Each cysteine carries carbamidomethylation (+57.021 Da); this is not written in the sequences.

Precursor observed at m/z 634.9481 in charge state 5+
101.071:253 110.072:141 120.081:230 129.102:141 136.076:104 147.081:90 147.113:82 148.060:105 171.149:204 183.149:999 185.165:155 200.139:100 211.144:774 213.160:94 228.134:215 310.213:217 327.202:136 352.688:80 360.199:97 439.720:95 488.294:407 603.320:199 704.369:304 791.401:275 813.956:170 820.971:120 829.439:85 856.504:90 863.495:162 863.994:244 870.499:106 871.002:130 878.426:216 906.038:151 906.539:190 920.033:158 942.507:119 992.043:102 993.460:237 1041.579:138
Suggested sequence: PLVVQVPTFARRSNVLTGLQDSSTDNRAK isolated at M+1
Assignment confidence: very likely
Formula: C136H229N43O44
Calculated monoisotopic mass: 3168.7004 Da
Share of listed intensity explained: 66%
Bonds covered: 9 of 28
Observed mass: 3169.704 Da (M+1 peak)
Peak assignments: Imm-Q at 101.071, Imm-F at 120.081, y1-18 at 129.102, y1 at 147.113, a2 at 183.149, internal LV-28 at 185.165, y2-18 at 200.139, b2 at 211.144, internal LV at 213.160, internal VQ at 228.134, b3 at 310.213, internal VVQ at 327.202, y6^2 at 352.688, y8^2 at 439.720, y4 at 488.294, y5 at 603.320, y6 at 704.369, y7 at 791.401, y8 at 878.426, y9 at 993.460

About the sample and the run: Derived from Homo sapiens. The peptide ions were fragmented by HCD.